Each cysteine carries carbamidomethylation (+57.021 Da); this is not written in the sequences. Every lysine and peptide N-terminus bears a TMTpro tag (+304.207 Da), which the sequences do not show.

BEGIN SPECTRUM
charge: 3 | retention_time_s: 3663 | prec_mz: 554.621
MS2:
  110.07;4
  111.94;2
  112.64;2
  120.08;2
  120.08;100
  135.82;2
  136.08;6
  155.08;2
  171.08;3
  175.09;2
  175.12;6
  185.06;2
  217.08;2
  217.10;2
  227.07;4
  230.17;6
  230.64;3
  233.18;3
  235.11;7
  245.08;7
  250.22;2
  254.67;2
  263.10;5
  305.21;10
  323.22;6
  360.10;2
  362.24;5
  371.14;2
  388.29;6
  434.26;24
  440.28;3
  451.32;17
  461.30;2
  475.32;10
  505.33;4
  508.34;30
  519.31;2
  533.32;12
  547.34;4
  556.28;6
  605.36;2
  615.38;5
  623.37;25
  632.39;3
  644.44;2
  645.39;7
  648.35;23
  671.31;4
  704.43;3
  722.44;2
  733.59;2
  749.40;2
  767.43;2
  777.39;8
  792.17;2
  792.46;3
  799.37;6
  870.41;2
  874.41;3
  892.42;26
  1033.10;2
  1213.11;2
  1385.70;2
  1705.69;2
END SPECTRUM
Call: EVDEDFDGK
Confidence: 0.99
Modifications: only the fixed ones
Monoisotopic mass: 1660.8441 Da
Explained intensity: 69%
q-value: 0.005
Organism: Homo sapiens
Order taken from the database: none
Marked peaks: 451.32 [y1 +K]; 508.34 [y2 +G]; 254.67 [y2++]; 623.37 [y3 +D]; 434.26 [b1 +E]; 533.32 [b2 +V]; 648.35 [b3 +D]; 777.39 [b4 +E]; 892.42 [b5 +D]; 605.36 [y3-H2O]; 874.41 [b5-H2O]; 505.33 [a2]; 749.40 [a4]; 217.08 [int DE-CO]; 227.07 [int DE-H2O]; 235.11 [int DF-CO]; 245.08 [int DE]; 263.10 [int DF]; 360.10 [int DED]; 120.08 [immonium F]; 305.21 [cleaved tag]

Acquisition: The sample material stems from Homo sapiens. The digest was prepared with trypsin. Spectra were acquired by HCD fragmentation; the instrument was Orbitrap Exploris 480.